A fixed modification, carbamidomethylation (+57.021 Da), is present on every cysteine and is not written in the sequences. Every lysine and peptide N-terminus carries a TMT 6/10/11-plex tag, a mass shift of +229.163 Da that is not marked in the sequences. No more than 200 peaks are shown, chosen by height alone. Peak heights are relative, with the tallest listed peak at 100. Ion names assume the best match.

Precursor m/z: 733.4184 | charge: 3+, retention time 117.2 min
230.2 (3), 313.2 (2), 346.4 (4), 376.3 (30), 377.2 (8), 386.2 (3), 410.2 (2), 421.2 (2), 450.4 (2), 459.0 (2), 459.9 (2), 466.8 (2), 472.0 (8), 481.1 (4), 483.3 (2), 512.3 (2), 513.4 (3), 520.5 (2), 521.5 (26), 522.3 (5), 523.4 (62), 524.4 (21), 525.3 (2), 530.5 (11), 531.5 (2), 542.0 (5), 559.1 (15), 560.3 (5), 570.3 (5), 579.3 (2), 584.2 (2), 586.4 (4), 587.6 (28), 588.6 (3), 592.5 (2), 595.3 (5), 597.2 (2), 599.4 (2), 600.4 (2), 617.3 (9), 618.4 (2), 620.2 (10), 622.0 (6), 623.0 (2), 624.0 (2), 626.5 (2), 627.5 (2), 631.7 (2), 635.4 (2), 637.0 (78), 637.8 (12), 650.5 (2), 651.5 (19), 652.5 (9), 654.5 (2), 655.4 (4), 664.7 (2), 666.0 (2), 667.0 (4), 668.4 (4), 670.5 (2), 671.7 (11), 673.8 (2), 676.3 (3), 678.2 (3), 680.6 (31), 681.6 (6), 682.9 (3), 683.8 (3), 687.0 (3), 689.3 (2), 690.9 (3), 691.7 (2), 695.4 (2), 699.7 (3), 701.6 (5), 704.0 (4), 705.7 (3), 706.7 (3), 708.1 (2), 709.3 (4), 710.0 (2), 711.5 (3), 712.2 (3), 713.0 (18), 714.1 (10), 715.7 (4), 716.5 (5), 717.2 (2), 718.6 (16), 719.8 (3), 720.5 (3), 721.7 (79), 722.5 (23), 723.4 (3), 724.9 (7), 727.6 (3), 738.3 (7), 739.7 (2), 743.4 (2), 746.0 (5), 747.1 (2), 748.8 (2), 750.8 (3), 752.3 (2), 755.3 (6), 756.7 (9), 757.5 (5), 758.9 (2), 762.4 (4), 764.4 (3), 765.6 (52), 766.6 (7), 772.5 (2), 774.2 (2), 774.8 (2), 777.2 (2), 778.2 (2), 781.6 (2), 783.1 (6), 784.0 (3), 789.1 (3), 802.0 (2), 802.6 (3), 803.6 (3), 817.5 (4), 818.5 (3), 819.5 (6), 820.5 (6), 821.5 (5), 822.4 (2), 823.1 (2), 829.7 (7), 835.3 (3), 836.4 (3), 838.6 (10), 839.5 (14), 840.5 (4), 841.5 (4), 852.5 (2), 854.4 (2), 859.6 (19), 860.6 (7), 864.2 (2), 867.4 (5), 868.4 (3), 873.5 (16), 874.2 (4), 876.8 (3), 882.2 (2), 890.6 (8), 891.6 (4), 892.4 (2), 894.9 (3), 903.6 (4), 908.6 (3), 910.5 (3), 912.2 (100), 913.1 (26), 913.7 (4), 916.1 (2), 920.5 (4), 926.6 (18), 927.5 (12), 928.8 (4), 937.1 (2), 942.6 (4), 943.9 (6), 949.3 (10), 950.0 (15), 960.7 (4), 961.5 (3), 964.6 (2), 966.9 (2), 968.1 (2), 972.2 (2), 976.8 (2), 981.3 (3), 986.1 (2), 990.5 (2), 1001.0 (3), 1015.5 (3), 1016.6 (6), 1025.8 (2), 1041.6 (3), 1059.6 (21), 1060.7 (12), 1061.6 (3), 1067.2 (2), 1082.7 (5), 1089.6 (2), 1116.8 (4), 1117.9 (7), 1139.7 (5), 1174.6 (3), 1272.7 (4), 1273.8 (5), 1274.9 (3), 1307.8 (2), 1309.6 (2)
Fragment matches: 376.3: y_1, 377.2: y_1 M+1, 521.5: b_8-H2O^2, 523.4: y_2, 524.4: y_2 M+1, 530.5: b_8^2, 559.1: b_9^2, 587.6: b_10^2, 620.2: y_10^2, 637.0: b_11^2, 651.5: y_3, 652.5: y_3 M+1, 671.7: b_12-H2O^2, 680.6: b_12^2, 765.6: b_14-H2O^2, 838.6: b_15^2, 839.5: y_5, 840.5: y_5 M+1, 859.6: b_6, 860.6: b_6 M+1, 912.2: b_16^2, 926.6: y_6, 927.5: y_6 M+1, 960.7: b_7, 961.5: b_7 M+1, 1059.6: b_8, 1060.7: b_8 M+1, 1082.7: y_8, 1116.8: b_9, 1139.7: y_9, 1272.7: b_11
First choice: STVQTITVGGVSTSQFK (0.99)
Modified residues: only the fixed ones
Chemical formula: C91[13C]8H166N22[15N]2O31
Calculated mass: 2197.2360 Da
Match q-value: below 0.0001
Source protein: Protein lin-54 homolog (LIN54, Q6MZP7)
Protein positions: 321-337
Neutral mass: 2197.233 Da
Order not shown by the fragments: S1-I6, T13-S14

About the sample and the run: Material from Homo sapiens was analysed. The proteins underwent trypsin digestion. Recorded with CID fragmentation (instrument: Orbitrap Fusion). Fragment tolerance: 0.5 m/z.